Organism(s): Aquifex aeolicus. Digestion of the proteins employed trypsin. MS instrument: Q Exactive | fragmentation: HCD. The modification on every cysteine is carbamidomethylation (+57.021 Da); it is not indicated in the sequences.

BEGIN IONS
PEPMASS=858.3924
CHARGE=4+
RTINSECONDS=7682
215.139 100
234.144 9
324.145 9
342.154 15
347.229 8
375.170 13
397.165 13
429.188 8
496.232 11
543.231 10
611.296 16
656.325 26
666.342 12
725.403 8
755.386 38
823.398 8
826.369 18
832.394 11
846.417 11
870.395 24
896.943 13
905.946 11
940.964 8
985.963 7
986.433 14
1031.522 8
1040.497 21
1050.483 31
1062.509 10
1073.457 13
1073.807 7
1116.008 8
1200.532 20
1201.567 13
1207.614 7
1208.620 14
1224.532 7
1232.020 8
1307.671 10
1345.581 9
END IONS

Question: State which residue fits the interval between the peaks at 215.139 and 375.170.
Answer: Gap 160.031: cysteine (C) with carbamidomethylation, residue mass 160.031.

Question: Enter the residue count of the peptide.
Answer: The peptide is 30 residues long.

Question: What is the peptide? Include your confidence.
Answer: GFHSNIVPAVRPMDTSTCEMCGICVHVCPV
Chance of being right: 90%

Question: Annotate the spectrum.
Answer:
215.139 → y(2)
324.145 → b(3)-H2O
342.154 → b(3)
375.170 → y(3)
397.165 → int. CVH
429.188 → b(4)
496.232 → int. CVHV
543.231 → b(5)
611.296 → y(5)
755.386 → b(7)
846.417 → b(16)-H2O++
870.395 → y(7)
896.943 → b(17)-H2O++
905.946 → b(17)++
985.963 → b(18)++
986.433 → b(26)+++
1040.497 → y(9)
1050.483 → b(19)++
1116.008 → b(20)++
1200.532 → y(10)
1224.532 → b(22)++

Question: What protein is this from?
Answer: NADH dehydrogenase I chain G (nuoG, O66748), residues 179 to 208.

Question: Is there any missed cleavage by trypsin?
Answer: No site was missed.